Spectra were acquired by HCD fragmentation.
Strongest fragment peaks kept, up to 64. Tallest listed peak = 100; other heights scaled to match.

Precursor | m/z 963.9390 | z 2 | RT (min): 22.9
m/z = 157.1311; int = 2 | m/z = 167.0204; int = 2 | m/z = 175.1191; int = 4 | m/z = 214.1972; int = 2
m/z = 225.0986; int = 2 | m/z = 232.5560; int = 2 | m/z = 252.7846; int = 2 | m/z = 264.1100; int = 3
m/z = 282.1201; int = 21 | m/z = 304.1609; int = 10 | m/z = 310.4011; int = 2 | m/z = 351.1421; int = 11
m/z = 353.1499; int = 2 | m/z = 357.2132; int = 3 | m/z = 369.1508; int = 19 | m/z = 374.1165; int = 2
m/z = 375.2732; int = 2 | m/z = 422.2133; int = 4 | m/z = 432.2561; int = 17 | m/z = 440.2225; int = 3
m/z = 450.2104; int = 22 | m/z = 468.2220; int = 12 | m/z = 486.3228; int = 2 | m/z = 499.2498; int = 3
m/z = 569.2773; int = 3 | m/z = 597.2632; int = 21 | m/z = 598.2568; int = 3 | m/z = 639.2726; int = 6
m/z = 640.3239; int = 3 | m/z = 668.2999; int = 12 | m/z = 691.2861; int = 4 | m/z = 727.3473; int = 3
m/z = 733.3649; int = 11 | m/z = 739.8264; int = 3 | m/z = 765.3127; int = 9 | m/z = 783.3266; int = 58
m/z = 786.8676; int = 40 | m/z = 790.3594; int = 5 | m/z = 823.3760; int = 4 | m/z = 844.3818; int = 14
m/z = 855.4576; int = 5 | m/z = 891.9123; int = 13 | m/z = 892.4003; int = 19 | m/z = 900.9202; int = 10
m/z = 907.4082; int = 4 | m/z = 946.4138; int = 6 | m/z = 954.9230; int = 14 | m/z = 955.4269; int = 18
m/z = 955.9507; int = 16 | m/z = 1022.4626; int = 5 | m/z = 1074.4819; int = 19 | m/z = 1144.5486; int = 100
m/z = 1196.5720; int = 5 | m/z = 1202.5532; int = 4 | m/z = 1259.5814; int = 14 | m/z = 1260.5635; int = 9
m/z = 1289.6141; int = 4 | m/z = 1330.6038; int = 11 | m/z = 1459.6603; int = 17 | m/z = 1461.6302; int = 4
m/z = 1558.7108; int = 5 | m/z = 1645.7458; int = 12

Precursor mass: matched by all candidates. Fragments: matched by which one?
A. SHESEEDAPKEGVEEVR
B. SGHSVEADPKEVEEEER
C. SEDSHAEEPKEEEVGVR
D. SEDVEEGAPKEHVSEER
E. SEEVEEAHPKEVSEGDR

The peptide is SGHSVEADPKEVEEEER (B). Ion types: b and y; matched: 2 for A, 18 for B, 1 for C, 2 for D and 1 for E.

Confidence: 0.99
Matched peaks: 175.1191 [y1], 225.0986 [internal HS], 264.1100 [b3-H2O], 282.1201 [b3], 304.1609 [y2], 351.1421 [b4-H2O], 357.2132 [internal KEV], 369.1508 [b4], 440.2225 [a5], 450.2104 [b5-H2O], 468.2220 [b5], 597.2632 [b6], 668.2999 [b7], 691.2861 [y5], 765.3127 [b8-H2O], 783.3266 [b8], 790.3594 [y6], 823.3760 [y14²⁺], 891.9123 [y15²⁺], 954.9230 [precursor-H2O²⁺], 955.4269 [precursor-NH3²⁺], 1144.5486 [y9], 1259.5814 [y10], 1330.6038 [y11], 1459.6603 [y12], 1558.7108 [y13], 1645.7458 [y14]